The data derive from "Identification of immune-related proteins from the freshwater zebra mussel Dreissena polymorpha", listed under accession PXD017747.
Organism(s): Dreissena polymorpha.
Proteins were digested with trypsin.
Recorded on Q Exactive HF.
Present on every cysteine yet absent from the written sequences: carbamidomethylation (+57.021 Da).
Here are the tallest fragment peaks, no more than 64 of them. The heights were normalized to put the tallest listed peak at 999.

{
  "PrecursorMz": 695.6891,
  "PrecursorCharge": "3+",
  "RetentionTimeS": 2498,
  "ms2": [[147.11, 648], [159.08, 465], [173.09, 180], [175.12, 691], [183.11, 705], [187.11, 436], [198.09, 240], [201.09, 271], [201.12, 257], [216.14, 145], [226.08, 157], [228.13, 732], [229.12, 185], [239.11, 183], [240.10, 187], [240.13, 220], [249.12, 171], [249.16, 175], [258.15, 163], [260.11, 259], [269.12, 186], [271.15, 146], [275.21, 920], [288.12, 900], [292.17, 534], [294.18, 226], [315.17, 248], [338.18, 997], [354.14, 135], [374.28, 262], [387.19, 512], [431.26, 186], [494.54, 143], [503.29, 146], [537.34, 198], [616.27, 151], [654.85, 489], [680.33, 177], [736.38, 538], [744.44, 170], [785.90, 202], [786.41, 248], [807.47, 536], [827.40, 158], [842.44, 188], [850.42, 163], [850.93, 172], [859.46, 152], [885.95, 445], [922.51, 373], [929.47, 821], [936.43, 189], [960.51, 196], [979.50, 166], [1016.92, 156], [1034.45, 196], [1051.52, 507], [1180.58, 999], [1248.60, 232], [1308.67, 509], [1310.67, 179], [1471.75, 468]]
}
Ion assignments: y1 +K at 147.11, y2 +K at 275.21, y3 +V at 374.28, y4 +Y at 537.34, y7 +AAQ at 807.47, y8 +D at 922.51, y9 +E at 1051.52, y10 +E at 1180.58, y11 +K at 1308.67, y11 2+ at 654.85, y12 +Y at 1471.75, y12 2+ at 736.38, y13 2+ +V at 785.90, y14 2+ +E at 850.42, y15 2+ +A at 885.95, y16 2+ +S at 929.47, b3 +GAV at 228.13, b4 +S at 315.17, internal-SA at 159.08, internal-AE-CO at 173.09, internal-VS at 187.11, internal-AE at 201.09, internal-EV-CO at 201.12, internal-EV at 229.12, internal-KE-H2O at 240.13, internal-KE at 258.15, internal-SAE at 288.12, internal-YK at 292.17, internal-KEE at 387.19
Candidate peptides:
- GAVSAEVYKEEDAAQYVKK, almost certain
Chemical formula: C92H145N23O32 | Monoisotopic mass: 2084.0426 Da | Error: +1.4 ppm | Matched intensity: 63% | Protein match: Cyclic nucleotide-binding domain-containing protein (DPMN_024876, A0A9D4LN96) | Organism: Dreissena polymorpha | Residues the ladder does not order: G1-V3, A13-Q15